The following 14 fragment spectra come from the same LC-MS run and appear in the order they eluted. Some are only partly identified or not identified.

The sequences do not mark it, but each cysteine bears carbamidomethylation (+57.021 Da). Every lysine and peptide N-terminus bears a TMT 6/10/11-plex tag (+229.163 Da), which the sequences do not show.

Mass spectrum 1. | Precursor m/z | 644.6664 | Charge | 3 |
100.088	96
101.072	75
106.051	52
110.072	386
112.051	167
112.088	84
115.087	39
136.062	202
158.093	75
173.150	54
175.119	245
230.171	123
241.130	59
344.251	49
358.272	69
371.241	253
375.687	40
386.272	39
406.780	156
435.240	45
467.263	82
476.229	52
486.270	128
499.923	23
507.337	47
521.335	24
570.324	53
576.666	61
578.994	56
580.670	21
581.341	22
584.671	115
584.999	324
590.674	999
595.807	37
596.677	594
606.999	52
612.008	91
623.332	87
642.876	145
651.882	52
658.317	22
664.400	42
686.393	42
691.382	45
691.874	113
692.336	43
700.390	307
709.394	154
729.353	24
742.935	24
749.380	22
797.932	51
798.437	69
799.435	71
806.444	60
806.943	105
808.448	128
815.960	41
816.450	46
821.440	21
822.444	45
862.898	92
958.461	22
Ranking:
1. RKS(ph)TQAGDDLM(ox)R (very likely)
PTMs: phosphorylation on S3 and oxidation on M11 | Precursor error: +3.7 ppm | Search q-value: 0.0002
Fragment matches: imm Q 101.072; imm R-NH3 112.088; y1-NH3 158.093; y1 175.119; cleaved tag 230.171; y3-CH4SO 371.241; b1 386.272; b3-H3PO4++ 406.780; y3 435.240; y4-CH4SO 486.270; b5-H3PO4++ 521.335; b5++ 570.324; precursor-H3PO4+++ 612.008; precursor-CH4SO+++ 623.332; b8-H3PO4++ 642.876; y6-CH4SO 658.317; b8++ 691.874; b9-H3PO4++ 700.390; y7-CH4SO 729.353; b9++ 749.380; y9-CH4SO 958.461

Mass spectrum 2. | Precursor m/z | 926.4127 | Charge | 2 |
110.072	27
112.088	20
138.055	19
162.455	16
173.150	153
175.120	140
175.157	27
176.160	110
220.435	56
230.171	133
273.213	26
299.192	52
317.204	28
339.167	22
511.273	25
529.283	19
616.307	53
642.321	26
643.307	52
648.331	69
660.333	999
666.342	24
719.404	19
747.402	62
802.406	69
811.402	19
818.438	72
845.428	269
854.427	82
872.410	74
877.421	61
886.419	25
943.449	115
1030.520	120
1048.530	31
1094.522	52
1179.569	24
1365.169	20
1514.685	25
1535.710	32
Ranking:
1. S(ph)M(ox)EHVAPDPTGTER (very likely)
PTMs: phosphorylation on S1 and oxidation on M2 | Precursor error: +1.9 ppm | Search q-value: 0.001
Fragment matches: imm H 110.072; imm R-NH3 112.088; y1 175.120; cleaved tag 230.171; y6-H2O 642.321; y6-NH3 643.307; y6 660.333; b5-H3PO4 811.402; y8 872.410; precursor-H3PO4++ 877.421; y9 943.449; b8-H3PO4 1094.522; y11 1179.569

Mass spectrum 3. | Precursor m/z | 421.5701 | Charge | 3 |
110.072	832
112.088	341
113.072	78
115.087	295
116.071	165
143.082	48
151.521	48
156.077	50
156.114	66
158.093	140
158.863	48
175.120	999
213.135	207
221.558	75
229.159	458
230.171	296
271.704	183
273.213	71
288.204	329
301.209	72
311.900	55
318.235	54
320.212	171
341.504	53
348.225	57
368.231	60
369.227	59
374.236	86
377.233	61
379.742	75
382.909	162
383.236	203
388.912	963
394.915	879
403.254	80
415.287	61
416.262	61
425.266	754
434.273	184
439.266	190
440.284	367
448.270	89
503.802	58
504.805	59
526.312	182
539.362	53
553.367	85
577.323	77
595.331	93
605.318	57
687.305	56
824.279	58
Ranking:
1. ARLS(ph)THLR (near certain)
PTMs: phosphorylation on S4 | Precursor error: +2.0 ppm | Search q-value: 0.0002
Fragment matches: imm H 110.072; imm R-NH3 112.088; y1-NH3 158.093; y1 175.120; y3++ 213.135; b2++ 229.159; cleaved tag 230.171; a1 273.213; y2 288.204; b1 301.209; b4-H3PO4++ 320.212; precursor-H3PO4+++ 388.912; y3 425.266; b6-H3PO4++ 439.266; b2-NH3 440.284; y4 526.312; b3-NH3 553.367; y5-H3PO4 595.331

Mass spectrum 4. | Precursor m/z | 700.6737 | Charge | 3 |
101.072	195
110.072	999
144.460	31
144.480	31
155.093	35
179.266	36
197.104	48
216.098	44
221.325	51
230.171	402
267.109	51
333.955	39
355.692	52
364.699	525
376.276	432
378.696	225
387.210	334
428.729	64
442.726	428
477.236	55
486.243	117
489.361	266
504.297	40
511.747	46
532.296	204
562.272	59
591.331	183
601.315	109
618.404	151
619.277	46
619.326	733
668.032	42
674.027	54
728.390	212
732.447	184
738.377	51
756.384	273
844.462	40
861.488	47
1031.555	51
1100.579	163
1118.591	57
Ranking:
1. STNSHQS(ph)STENELK (toss-up)
2. STNSHQSS(ph)TENELK (long shot)
3. STNSHQSST(ph)ENELK (long shot)
Same sequence; the site is what is uncertain.
Fragment matches (best match): imm Q 101.072; imm H 110.072; internal TN 216.098; cleaved tag 230.171; y1 376.276; b5++ 378.696; b6++ 442.726; b7-H3PO4++ 477.236; y2 489.361; a3 504.297; b3 532.296; a4 591.331; b4-H2O 601.315; y3 618.404; b4 619.326; a5 728.390; y4 732.447; b5-H2O 738.377; b5 756.384; y5-NH3 844.462; y5 861.488; y7-H2O 1031.555; y8-H3PO4 1118.591

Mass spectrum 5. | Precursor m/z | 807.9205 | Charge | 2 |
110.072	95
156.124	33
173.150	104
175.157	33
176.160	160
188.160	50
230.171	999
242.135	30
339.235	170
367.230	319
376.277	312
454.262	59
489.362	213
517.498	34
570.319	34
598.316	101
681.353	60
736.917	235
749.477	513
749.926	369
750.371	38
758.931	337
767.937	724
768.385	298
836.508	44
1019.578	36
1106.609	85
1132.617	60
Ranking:
1. HSGST(ph)SPYLK (toss-up)
2. HSGSTS(ph)PYLK (long shot)
3. HSGS(ph)TSPYLK (long shot)
Same sequence; the site is what is uncertain.
Fragment matches (best match): imm H 110.072; cleaved tag 230.171; a1 339.235; b1 367.230; y1 376.277; b2 454.262; y2 489.362; a4 570.319; b4 598.316; b5-H3PO4 681.353; y4 749.477; precursor-H3PO4++ 758.931; b6-H3PO4 768.385; y5 836.508

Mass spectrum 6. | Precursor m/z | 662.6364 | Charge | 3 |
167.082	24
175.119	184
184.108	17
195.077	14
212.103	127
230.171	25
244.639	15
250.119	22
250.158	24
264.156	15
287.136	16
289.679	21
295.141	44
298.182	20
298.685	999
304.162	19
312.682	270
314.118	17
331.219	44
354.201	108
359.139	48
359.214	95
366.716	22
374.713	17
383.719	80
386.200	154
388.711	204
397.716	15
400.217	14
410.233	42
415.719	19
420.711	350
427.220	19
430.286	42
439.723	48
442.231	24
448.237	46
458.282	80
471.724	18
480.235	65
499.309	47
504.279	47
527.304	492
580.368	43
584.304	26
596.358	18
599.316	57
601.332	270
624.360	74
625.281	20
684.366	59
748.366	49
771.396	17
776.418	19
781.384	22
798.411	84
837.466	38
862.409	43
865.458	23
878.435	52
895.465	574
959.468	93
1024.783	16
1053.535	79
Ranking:
1. EVS(ph)PM(ox)SAPNM(ox)PSIER (near certain)
PTMs: phosphorylation on S3, oxidation on M5 and oxidation on M10 | Precursor error: +1.8 ppm | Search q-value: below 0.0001
Fragment matches: y1 175.119; cleaved tag 230.171; y2-NH3 287.136; y2 304.162; a1 331.219; internal PNM(ox) 359.139; b1 359.214; y3-NH3 400.217; internal PSIE 427.220; a2 430.286; y8-CH4SO++ 448.237; b2 458.282; y8-NH3++ 471.724; y8++ 480.235; y4 504.279; b3-H3PO4 527.304; y5-NH3 584.304; y5 601.332; b4-H3PO4 624.360; b3 625.281; y6-CH4SO 684.366; y6 748.366; b5-H3PO4 771.396; y7-CH4SO 798.411; y7 862.409; y8-CH4SO 895.465; y8 959.468; y10-CH4SO 1053.535

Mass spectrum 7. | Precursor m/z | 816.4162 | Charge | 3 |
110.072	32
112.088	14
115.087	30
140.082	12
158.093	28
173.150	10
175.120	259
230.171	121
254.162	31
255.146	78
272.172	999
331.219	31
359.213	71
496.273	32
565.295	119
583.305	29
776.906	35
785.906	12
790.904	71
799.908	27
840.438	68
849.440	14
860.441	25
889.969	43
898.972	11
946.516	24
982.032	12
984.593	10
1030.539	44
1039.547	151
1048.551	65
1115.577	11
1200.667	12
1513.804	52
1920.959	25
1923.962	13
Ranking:
1. EHSPS(ph)ESEKEVVIADPR (toss-up)
2. EHSPSES(ph)EKEVVIADPR (toss-up)
3. EHS(ph)PSESEKEVVIADPR (long shot)
Same sequence; the site is what is uncertain.
Fragment matches (best match): imm H 110.072; imm R-NH3 112.088; y1-NH3 158.093; y1 175.120; cleaved tag 230.171; y2-H2O 254.162; y2-NH3 255.146; y2 272.172; a1 331.219; b1 359.213; b2 496.273; b3-H2O 565.295; b3 583.305; b10-H3PO4++ 790.904; b11-H3PO4++ 840.438; b12-H3PO4++ 889.969; b13-H3PO4++ 946.516; b14-H3PO4++ 982.032; b15-H3PO4++ 1039.547

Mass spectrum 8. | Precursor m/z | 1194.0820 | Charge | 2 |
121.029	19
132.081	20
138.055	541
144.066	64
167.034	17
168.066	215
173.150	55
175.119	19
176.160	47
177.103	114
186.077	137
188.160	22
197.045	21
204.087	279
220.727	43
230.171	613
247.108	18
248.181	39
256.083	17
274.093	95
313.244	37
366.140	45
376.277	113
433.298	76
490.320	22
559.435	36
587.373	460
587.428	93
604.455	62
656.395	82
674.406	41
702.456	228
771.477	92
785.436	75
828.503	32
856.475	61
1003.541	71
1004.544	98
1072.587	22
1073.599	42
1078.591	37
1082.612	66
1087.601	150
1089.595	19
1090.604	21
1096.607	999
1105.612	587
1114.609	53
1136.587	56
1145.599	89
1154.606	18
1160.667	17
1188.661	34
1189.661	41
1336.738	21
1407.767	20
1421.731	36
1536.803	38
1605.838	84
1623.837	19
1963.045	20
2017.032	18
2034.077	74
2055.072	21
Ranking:
1. KDS(ph)GSSSVFAES(ph)PGGK (likely)
2. KDSGSS(ph)SVFAES(ph)PGGK (long shot)
3. KDSGS(ph)SSVFAES(ph)PGGK (long shot)
Same sequence; the site is what is uncertain.
Fragment matches (best match): cleaved tag 230.171; y1 376.277; y2 433.298; y3 490.320; a1 559.435; y4 587.373; b1 587.428; y5-H3PO4 656.395; b2 702.456; b3-H3PO4 771.477; y6-H3PO4 785.436; b4-H3PO4 828.503; y7-H3PO4 856.475; y8-H3PO4 1003.541; b7-H3PO4 1089.595; b7-H3PO4 13C 1090.604; b8-H3PO4 1188.661; b8-H3PO4 13C 1189.661

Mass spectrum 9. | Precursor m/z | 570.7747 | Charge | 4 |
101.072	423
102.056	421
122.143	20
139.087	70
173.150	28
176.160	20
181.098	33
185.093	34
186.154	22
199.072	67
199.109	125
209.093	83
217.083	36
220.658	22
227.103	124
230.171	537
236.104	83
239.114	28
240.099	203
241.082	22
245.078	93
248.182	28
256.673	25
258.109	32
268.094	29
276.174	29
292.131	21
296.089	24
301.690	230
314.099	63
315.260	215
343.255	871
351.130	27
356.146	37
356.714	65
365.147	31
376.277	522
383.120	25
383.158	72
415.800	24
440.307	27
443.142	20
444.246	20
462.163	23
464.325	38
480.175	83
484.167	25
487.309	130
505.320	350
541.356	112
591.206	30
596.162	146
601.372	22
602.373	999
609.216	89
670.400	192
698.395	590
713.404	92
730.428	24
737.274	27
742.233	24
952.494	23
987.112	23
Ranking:
1. LPEEPS(ph)SEDEQQPEK (toss-up)
2. LPEEPSS(ph)EDEQQPEK (toss-up)
Same sequence; the site is what is uncertain.
Fragment matches (best match): imm Q 101.072; imm E 102.056; internal SE-H2O 199.072; internal PE-CO 199.109; internal PE-H2O 209.093; internal SE 217.083; internal PE 227.103; cleaved tag 230.171; internal EQ-H2O 240.099; internal ED 245.078; internal EQ 258.109; y3++ 301.690; a1 315.260; b1 343.255; internal PEE 356.146; y4-H2O++ 356.714; y1 376.277; b2 440.307; y2-H2O 487.309; y2 505.320; a3 541.356; internal PS(ph)SED 596.162; y3 602.373; a4 670.400; b4 698.395; y4-NH3 713.404; y4 730.428

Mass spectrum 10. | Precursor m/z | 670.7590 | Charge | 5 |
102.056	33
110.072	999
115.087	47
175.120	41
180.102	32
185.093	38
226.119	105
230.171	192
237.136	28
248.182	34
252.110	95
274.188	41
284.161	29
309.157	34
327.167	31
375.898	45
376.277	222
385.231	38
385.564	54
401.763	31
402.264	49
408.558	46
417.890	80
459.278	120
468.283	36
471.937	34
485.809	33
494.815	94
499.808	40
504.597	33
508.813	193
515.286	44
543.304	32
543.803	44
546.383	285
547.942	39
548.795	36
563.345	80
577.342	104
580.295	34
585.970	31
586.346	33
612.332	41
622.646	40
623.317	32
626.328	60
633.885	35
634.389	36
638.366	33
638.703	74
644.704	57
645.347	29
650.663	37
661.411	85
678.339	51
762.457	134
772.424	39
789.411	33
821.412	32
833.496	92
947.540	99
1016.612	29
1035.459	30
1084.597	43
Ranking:
1. KSSSS(ph)VHLM(ox)EPQTTVVHNATDGIK (toss-up)
2. KSSS(ph)SVHLM(ox)EPQTTVVHNATDGIK (long shot)
3. KSS(ph)SSVHLM(ox)EPQTTVVHNATDGIK (long shot)
4. KS(ph)SSSVHLM(ox)EPQTTVVHNATDGIK (long shot)
Same sequence; the site is what is uncertain.
Fragment matches (best match): imm E 102.056; imm H 110.072; internal PQ 226.119; cleaved tag 230.171; internal VH 237.136; internal HN 252.110; internal PQT-H2O 309.157; internal PQT 327.167; y1 376.277; b7+++ 417.890; b5-H3PO4++ 459.278; b9+++ 504.597; b6-H3PO4++ 508.813; y3 546.383; b6-H2O++ 548.795; b7-H3PO4++ 577.342; b12+++ 622.646; b7++ 626.328; b8-H3PO4++ 633.885; b8-H3PO4++ 13C 634.389; y4 661.411; y5 762.457; y6 833.496; y7 947.540; b6-H3PO4 1016.612; y8 1084.597

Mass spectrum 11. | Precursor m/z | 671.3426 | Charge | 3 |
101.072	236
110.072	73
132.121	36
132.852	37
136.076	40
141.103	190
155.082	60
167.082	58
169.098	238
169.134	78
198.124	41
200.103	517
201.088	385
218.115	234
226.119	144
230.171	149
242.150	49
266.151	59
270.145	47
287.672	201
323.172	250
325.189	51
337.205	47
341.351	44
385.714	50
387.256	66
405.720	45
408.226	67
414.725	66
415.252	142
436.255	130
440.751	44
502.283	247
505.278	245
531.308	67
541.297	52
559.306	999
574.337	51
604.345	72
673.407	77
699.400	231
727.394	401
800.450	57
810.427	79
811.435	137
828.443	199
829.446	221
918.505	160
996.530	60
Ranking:
1. GGASGPATPAPPQLS(ph)PVQA (very likely)
PTMs: phosphorylation on S15 | Precursor error: +4.0 ppm | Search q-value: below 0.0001
Fragment matches: imm Q 101.072; internal PA-CO 141.103; internal GP 155.082; internal PA 169.098; internal PQ-CO 198.124; y2-H2O 200.103; y2-NH3 201.088; y2 218.115; internal PQ 226.119; cleaved tag 230.171; internal QL 242.150; internal PAP 266.151; internal PAT 270.145; internal PPQ 323.172; internal PVQ 325.189; a3 387.256; b3 415.252; internal PPQL 436.255; b4 502.283; a5 531.308; b5-H2O 541.297; b5 559.306; internal PAPPQL 604.345; a7 699.400; b7 727.394; a8 800.450; b8-H2O 810.427; b8 828.443; y9-H3PO4 918.505; b10 996.530

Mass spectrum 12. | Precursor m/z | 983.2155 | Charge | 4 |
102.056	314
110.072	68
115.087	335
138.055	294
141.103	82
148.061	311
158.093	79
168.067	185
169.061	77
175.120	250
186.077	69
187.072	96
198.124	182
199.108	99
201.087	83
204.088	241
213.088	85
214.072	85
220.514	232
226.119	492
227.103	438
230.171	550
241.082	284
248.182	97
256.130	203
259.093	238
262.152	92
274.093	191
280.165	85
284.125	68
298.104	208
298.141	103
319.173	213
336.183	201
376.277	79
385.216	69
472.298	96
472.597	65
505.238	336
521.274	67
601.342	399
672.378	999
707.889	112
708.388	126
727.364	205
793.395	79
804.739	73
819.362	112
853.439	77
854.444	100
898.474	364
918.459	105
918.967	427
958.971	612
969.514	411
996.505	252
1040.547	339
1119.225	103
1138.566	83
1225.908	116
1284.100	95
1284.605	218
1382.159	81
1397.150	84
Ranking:
1. IEEAPEAAPQPSQARPSS(ph)PISLSAEEENAEGEGSR (toss-up)
2. IEEAPEAAPQPSQARPSSPISLS(ph)AEEENAEGEGSR (long shot)
3. IEEAPEAAPQPS(ph)QARPSSPISLSAEEENAEGEGSR (long shot)
4. IEEAPEAAPQPSQARPS(ph)SPISLSAEEENAEGEGSR (long shot)
Same sequence; the site is what is uncertain.
Fragment matches (best match): imm E 102.056; y1-NH3 158.093; y1 175.120; cleaved tag 230.171; y2 262.152; internal EAP 298.141; y3 319.173; b2 472.298; y5 505.238; b3 601.342; b4 672.378; y8 819.362; b6 898.474; b7 969.514; b8 1040.547; y25-H3PO4++ 1284.100; y25-H3PO4++ 13C 1284.605

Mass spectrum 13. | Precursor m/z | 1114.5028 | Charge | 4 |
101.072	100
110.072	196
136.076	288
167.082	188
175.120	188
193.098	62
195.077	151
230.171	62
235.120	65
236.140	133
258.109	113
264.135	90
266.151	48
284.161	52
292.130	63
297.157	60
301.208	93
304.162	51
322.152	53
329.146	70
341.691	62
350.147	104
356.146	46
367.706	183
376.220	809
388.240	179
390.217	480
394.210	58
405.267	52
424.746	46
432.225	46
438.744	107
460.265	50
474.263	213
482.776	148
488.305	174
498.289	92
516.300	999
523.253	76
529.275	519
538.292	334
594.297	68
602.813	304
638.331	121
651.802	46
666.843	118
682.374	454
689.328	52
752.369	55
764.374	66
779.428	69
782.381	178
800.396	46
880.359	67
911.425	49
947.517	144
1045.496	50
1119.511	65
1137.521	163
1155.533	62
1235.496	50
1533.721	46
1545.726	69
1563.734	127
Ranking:
1. ASQPS(ph)PPAQEAGYSTLAQSYTPDHPSELPEEPSS(ph)PQER (likely)
2. ASQPS(ph)PPAQEAGYSTLAQSYTPDHPSELPEEPS(ph)SPQER (long shot)
Same sequence; the site is what is uncertain.
Fragment matches (best match): imm Q 101.072; imm H 110.072; imm Y 136.076; y1 175.120; cleaved tag 230.171; internal HP 235.120; internal QE 258.109; internal PPA 266.151; internal AGY 292.130; internal PAQ 297.157; b1 301.208; y2 304.162; internal HPS 322.152; internal AQE 329.146; internal PDH 350.147; internal PEE 356.146; b2 388.240; internal PPAQ 394.210; y3 432.225; a3 488.305; b3-H2O 498.289; b3 516.300; internal PPAQE 523.253; y4 529.275; b5-H3PO4 682.374; b6-H3PO4 779.428; y7-H3PO4 782.381; y7 880.359; y8-H3PO4 911.425; b8-H3PO4 947.517; b8 1045.496; y10-H3PO4 1137.521; b9-H2O 1155.533; y10 1235.496; y14-H3PO4 1563.734

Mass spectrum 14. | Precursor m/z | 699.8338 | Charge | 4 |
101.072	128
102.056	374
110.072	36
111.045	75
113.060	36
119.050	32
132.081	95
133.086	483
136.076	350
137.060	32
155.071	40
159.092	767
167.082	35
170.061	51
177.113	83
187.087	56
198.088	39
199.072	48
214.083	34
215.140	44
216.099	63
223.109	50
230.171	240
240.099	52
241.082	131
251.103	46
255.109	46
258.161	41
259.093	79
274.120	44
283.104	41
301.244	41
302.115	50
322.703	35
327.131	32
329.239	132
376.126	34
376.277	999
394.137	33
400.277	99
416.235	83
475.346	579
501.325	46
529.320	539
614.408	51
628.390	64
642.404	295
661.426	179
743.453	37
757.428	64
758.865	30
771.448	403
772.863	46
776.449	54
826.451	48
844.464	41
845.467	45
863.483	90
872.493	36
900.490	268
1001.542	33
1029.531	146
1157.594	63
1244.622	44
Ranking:
1. VAELEEEQSQGSSS(ph)YSDWVK (long shot)
2. VAELEEEQSQGSS(ph)SYSDWVK (long shot)
3. VAELEEEQSQGSSSY(ph)SDWVK (long shot)
4. VAELEEEQSQGS(ph)SSYSDWVK (long shot)
Same sequence; the site is what is uncertain.
Fragment matches (best match): imm Q 101.072; imm E 102.056; imm Y 136.076; imm W 159.092; internal QS-H2O 198.088; internal QS 216.099; internal YS-CO 223.109; cleaved tag 230.171; internal EE-H2O 241.082; internal YS 251.103; internal EE 259.093; internal DW-CO 274.120; a1 301.244; internal DW 302.115; y3-NH3++ 322.703; b1 329.239; y1 376.277; b2 400.277; y2 475.346; a3 501.325; b3 529.320; a4 614.408; b4 642.404; y3 661.426; a5 743.453; b5 771.448; y4 776.449; y5-H2O 845.467; y5 863.483; a6 872.493; b6 900.490; a7 1001.542; b7 1029.531; b8 1157.594; b9 1244.622

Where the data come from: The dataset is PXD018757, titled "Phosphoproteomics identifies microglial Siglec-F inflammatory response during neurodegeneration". organism=Mus musculus. Conditions of this sample: method: TMT labelled, phosphopeptide enrichment, LC-MS/MS. Protein digestion was performed with trypsin. The technique used to fragment the peptides was HCD.